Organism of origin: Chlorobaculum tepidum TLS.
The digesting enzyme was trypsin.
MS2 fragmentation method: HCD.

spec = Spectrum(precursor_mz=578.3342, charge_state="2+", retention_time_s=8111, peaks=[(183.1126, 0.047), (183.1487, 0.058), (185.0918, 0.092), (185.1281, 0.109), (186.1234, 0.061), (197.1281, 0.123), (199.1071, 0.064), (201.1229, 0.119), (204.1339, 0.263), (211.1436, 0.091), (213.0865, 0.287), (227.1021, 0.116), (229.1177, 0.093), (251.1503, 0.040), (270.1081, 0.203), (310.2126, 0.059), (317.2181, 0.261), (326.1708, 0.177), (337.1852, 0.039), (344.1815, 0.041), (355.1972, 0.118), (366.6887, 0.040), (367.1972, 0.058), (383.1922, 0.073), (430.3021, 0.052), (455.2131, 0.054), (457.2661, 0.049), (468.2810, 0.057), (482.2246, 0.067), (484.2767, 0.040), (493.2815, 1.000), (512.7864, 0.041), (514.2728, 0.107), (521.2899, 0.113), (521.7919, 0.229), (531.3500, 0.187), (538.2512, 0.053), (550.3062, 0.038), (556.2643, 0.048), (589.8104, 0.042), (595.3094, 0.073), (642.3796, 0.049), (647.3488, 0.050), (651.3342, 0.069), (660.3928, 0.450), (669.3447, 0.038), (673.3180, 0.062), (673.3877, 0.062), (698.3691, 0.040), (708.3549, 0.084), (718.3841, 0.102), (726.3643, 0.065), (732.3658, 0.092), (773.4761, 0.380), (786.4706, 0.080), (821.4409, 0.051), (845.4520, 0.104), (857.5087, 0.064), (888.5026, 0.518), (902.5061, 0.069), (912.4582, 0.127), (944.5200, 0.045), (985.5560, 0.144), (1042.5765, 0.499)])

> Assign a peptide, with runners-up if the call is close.
1) IGPDIETILGK (prob. 0.99)

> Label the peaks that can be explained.
204.1339 is y2; 317.2181 is y3; 430.3021 is y4; 531.3500 is y5; 660.3928 is y6; 773.4761 is y7; 888.5026 is y8; 985.5560 is y9; 493.2815 is y9²⁺; 1042.5765 is y10; 521.7919 is y10²⁺; 383.1922 is b4; 726.3643 is b7; 186.1234 is y2-H2O; 642.3796 is y6-H2O; 484.2767 is y9-H2O²⁺; 512.7864 is y10-H2O²⁺; 708.3549 is b7-H2O; 821.4409 is b8-H2O; 355.1972 is a4; 698.3691 is a7; 185.0918 is int. PD-CO; 201.1229 is int. DI-CO; 213.0865 is int. PD; 229.1177 is int. DI; 270.1081 is int. GPD; 326.1708 is int. PDI; 344.1815 is int. IET; 455.2131 is int. PDIE; 457.2661 is int. IETI; 556.2643 is int. PDIET; 669.3447 is int. PDIETI

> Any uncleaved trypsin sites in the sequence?
Zero.

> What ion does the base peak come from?
Ion: y9²⁺. m/z: 493.2815. Corresponds to the last 9 residues (PDIETILGK), charge 2+.

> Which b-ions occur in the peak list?
b4 and b7.

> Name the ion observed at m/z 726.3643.
That peak, m/z 726.3643, is b7: the first 7 residues (IGPDIET), charge 1+.